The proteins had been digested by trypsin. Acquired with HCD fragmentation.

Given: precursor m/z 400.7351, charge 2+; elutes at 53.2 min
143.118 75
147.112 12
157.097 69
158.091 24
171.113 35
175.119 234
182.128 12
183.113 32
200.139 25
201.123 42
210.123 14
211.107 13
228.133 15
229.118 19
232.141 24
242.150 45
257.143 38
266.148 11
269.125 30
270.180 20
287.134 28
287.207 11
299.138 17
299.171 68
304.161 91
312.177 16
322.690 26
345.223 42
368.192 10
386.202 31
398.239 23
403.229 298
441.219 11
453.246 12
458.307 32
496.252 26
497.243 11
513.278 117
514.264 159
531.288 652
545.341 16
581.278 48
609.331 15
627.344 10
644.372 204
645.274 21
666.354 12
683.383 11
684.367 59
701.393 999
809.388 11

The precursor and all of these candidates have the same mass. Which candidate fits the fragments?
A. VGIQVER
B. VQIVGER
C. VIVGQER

VGIQVER, option A. Match counts for b and y ions: 11 for A, 4 for B and 3 for C.

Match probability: 0.99
Peak labels: y1 (175.119), y2 (304.161), y3 (403.229), y4 (531.288), y4^2 (266.148), y5 (644.372), y5^2 (322.690), y6 (701.393), b2 (157.097), b3 (270.180), b4 (398.239), y1-NH3 (158.091), y2-NH3 (287.134), y3-NH3 (386.202), y4-H2O (513.278), y4-NH3 (514.264), y4-H2O^2 (257.143), y5-NH3 (627.344), y6-H2O (683.383), y6-NH3 (684.367), int. GI-CO (143.118), int. GI (171.113), int. QV-CO (200.139), int. VE-CO (201.123), int. VE-H2O (211.107), int. QV (228.133), int. VE (229.118), int. IQ (242.150), int. GIQ (299.171)